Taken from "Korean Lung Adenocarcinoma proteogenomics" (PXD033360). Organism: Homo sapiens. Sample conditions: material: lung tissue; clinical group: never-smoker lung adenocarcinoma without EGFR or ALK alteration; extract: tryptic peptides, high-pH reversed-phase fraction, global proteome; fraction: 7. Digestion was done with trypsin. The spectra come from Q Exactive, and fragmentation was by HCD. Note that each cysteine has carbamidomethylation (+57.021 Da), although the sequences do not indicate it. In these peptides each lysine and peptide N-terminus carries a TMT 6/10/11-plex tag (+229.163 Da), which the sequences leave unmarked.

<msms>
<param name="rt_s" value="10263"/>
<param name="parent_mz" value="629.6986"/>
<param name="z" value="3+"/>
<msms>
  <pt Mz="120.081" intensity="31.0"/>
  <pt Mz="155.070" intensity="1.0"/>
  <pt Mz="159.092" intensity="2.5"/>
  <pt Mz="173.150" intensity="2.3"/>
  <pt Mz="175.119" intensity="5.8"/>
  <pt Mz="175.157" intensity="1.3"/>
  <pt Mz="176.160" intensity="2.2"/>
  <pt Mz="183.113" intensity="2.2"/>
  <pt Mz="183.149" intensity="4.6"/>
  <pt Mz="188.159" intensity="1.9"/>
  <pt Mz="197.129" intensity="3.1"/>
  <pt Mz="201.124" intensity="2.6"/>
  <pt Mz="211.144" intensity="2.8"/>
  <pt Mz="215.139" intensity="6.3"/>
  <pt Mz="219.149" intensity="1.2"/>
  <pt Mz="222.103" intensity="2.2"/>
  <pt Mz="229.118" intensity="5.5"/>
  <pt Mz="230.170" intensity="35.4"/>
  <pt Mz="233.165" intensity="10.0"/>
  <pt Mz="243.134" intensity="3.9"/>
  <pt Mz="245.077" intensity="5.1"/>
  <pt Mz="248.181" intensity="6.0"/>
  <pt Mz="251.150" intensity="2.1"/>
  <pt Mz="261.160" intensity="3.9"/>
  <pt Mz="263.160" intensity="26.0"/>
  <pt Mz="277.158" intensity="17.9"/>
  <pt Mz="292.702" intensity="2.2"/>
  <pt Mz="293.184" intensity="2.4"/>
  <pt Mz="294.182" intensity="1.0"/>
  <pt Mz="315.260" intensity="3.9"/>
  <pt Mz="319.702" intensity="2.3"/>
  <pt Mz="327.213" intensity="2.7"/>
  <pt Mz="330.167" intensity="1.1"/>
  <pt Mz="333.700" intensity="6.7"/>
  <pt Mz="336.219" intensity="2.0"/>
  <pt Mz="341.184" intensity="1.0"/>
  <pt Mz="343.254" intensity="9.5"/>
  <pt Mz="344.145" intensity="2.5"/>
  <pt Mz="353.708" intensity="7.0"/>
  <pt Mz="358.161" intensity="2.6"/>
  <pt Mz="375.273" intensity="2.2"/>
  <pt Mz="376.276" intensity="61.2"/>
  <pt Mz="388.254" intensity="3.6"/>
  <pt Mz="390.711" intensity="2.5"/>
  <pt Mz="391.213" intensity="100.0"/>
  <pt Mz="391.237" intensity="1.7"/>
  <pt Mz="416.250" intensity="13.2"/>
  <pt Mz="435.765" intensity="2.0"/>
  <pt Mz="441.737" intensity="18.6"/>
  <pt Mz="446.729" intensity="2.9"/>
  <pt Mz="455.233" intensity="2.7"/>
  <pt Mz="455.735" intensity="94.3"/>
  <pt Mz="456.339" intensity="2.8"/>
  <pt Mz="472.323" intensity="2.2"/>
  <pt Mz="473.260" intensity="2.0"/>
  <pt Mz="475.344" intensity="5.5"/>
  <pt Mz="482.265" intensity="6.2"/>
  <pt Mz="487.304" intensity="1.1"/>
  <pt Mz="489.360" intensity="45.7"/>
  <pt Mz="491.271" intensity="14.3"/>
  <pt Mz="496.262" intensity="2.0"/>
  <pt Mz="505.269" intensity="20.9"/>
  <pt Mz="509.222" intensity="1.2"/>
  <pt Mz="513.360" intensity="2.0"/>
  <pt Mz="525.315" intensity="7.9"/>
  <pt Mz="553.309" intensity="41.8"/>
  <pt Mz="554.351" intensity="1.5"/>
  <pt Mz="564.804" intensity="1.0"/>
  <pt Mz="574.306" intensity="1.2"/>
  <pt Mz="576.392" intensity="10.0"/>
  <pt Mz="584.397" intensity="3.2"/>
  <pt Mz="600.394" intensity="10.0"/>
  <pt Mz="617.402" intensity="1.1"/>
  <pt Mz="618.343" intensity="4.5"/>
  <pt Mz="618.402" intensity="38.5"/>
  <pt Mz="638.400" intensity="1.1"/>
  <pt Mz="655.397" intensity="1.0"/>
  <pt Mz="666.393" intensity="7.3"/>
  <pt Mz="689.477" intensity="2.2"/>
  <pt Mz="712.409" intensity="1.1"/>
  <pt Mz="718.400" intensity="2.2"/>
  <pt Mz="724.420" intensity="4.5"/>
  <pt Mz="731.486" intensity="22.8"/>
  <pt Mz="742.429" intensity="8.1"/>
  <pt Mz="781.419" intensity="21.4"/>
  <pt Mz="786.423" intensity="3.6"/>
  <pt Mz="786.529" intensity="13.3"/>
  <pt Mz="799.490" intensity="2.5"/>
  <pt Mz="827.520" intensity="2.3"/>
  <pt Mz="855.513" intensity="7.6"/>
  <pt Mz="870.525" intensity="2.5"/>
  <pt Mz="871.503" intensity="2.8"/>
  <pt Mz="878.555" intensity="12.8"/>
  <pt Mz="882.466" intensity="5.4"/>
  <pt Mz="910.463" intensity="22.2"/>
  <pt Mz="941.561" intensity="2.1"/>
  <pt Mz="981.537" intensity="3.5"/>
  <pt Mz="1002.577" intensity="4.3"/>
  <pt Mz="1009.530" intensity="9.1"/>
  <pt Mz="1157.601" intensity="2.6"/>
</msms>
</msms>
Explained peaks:
m/z 376.276: y1 +K
m/z 489.360: y2 +L
m/z 618.402: y3 +E
m/z 731.486: y4 +L
m/z 878.555: y5 +F
m/z 416.250: b1 +W
m/z 553.309: b2 +H
m/z 277.158: b2(2+)
m/z 666.393: b3 +L
m/z 333.700: b3(2+)
m/z 781.419: b4 +D
m/z 391.213: b4(2+)
m/z 910.463: b5 +E
m/z 455.735: b5(2+)
m/z 1009.530: b6 +V
m/z 505.269: b6(2+)
m/z 600.394: y3-H2O
m/z 446.729: b5-H2O(2+)
m/z 496.262: b6-H2O(2+)
m/z 388.254: a1
m/z 525.315: a2
m/z 638.400: a3
m/z 882.466: a5
m/z 981.537: a6
m/z 201.124: int LD-CO
m/z 215.139: int LE-CO
m/z 229.118: int LD
m/z 233.165: int FL-CO
m/z 243.134: int LE
m/z 245.077: int DE
m/z 251.150: int HL
m/z 261.160: int FL
m/z 344.145: int DEV
m/z 358.161: int LDE
m/z 120.081: imm(F)
m/z 159.092: imm(W)
m/z 230.170: tag ion
Possible sequences: {"WHLDEVFLELK": "high"}
Mods: only the fixed ones | Molecular formula: C85[13C]8H141N17[15N]2O22 | Explained intensity: 73% | From protein: Cytochrome c oxidase assembly factor 1 homolog (COA1, Q9GZY4) | Protein positions: 115-125